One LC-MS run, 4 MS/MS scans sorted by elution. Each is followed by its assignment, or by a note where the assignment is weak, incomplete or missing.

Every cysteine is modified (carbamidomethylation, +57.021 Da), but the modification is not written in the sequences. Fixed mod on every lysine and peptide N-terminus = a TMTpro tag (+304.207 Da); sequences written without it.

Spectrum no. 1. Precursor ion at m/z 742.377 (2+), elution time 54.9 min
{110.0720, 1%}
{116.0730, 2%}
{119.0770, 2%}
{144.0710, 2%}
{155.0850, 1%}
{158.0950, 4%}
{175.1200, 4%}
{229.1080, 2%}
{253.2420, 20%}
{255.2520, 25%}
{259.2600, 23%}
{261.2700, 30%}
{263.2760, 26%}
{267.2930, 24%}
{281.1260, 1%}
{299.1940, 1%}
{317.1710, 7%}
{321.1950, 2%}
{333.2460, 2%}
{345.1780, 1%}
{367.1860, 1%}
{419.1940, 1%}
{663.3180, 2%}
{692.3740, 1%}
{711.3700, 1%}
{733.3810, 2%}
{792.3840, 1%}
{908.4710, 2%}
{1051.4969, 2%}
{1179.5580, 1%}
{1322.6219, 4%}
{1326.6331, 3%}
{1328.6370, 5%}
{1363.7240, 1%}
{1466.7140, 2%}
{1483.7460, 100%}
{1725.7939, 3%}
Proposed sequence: QTSAESWGTGR
Assignment confidence: moderate, 75%
Peaks accounted for:
  1483.7460 prec
  158.0950 y1-NH3
  175.1200 y1
  663.3180 y6
  908.4710 b6
  733.3810 prec-H2O++
  1051.4969 y10

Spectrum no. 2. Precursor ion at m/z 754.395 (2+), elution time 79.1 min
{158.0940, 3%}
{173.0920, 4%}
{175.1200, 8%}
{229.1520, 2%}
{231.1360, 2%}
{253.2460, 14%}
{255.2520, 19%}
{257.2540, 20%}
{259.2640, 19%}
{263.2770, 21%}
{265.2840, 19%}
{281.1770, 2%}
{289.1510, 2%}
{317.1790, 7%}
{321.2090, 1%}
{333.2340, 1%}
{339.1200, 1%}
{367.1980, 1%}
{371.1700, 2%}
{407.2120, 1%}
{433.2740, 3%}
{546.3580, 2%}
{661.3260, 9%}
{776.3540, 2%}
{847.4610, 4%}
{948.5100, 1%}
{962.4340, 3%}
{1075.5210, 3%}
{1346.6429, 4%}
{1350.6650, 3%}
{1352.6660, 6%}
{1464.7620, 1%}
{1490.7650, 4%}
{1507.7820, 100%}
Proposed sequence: QIWDTAGQER
Assignment confidence: moderate, 75%
Close rivals: QLWDTAGQER [very weak, 10%]
Mass alone cannot separate the I and L versions.
Peaks accounted for (best match):
  1507.7820 prec
  661.3260 y6
  175.1200 y1
  847.4610 b4
  962.4340 y8
  433.2740 b1
  158.0940 y1-NH3
  1075.5210 y9
  546.3580 b2
  776.3540 y7
  948.5100 b5

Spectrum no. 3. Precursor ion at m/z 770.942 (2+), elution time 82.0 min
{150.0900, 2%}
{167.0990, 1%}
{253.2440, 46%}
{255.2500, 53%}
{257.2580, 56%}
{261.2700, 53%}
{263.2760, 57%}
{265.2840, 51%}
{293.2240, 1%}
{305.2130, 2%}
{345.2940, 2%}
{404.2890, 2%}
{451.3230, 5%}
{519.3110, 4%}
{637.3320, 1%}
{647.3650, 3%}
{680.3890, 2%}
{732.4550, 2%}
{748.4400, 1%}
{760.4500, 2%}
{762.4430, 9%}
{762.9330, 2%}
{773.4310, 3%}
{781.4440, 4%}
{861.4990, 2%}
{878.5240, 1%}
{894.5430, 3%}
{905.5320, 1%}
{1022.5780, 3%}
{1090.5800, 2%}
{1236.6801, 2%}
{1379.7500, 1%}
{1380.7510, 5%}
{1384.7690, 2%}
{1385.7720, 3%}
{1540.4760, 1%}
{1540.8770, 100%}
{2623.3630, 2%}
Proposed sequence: VDQLTNDK
Assignment confidence: strong, 85%
Modifications: only the fixed ones
Theoretical neutral mass: 1539.8754 Da
Backbone bonds with an ion: 6 of 7
Taxon: Cricetulus griseus
Peaks accounted for:
  1540.8770 prec
  762.4430 prec-NH3++
  451.3230 y1
  519.3110 b2
  781.4440 y4
  647.3650 b3
  1022.5780 y6
  760.4500 b4
  1090.5800 b7
  404.2890 b1
  305.2130 intact tag
  861.4990 b5
  732.4550 a4
  680.3890 y3

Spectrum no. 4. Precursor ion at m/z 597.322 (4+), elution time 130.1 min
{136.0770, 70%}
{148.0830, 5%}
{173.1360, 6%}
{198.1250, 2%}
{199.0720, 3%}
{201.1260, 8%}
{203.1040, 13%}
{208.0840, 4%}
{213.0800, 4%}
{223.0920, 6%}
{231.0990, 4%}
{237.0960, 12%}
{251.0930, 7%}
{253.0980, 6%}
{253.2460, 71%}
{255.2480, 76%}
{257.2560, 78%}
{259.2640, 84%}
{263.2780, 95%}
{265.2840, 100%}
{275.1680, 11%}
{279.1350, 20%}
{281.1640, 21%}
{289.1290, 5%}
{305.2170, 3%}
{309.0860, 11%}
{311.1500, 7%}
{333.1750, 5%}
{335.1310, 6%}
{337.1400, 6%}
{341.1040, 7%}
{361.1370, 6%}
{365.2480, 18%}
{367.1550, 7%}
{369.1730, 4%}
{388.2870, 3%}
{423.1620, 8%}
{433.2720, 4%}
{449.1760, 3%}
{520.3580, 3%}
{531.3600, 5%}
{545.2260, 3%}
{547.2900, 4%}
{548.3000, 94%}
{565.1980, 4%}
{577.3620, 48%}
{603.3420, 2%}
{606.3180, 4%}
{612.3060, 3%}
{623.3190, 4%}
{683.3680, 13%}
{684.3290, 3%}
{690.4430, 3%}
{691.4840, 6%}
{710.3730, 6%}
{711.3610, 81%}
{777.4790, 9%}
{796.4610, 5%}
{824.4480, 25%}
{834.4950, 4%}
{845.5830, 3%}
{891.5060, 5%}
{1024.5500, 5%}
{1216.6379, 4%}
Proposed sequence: GADYLVTEVENGGSLGS(-h2o)K
Assignment confidence: strong, 85%
Modifications: dehydration on S17
Theoretical neutral mass: 2385.2673 Da
Backbone bonds with an ion: 10 of 17
Peaks accounted for:
  548.3000 b3
  711.3610 b4
  136.0770 imm(Y)
  577.3620 y3
  824.4480 b5
  683.3680 a4
  777.4790 y5
  891.5060 y7
  1024.5500 b7
  433.2720 b2
  1216.6379 y10-NH3
  834.4950 y6
  690.4430 y4

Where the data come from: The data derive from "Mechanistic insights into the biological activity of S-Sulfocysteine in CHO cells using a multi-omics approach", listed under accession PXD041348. This sample is of Cricetulus griseus origin. Recorded for this sample: run type: fraction series; strain: CHO-K1 GS; material: cells; extract: tryptic peptides, high pH reversed-phase fraction; fraction: fraction 2. Protease for the digest: trypsin. Mass spectrometer: timsTOF Pro.